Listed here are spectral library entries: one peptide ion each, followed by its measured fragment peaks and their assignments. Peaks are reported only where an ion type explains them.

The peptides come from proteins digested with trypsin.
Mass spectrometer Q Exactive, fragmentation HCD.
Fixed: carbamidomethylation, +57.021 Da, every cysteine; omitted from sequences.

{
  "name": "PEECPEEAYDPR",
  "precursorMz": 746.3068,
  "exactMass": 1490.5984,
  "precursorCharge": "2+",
  "ions": [[1394.561,2,"y11"],[1265.521,8,"y10"],[1220.443,9,"b10"],[1202.430,2,"b10-H2O"],[1136.475,7,"y9"],[976.438,18,"y8"],[879.384,2,"y7"],[871.315,2,"b7"],[742.268,3,"b6"],[621.302,3,"y5"],[568.745,2,"y9++"],[516.176,11,"b4"],[488.179,5,"a4"],[427.184,2,"internal PEEA"],[356.146,12,"b3"],[290.080,2,"internal EC"],[272.172,100,"y2"],[262.086,2,"internal EC-CO"],[255.145,2,"y2-NH3"],[227.103,14,"b2"],[199.108,8,"a2"],[175.119,6,"y1"],[133.043,2,"C(cam) immonium"],[102.055,1,"E immonium"]]
}
Posterior probability: 99%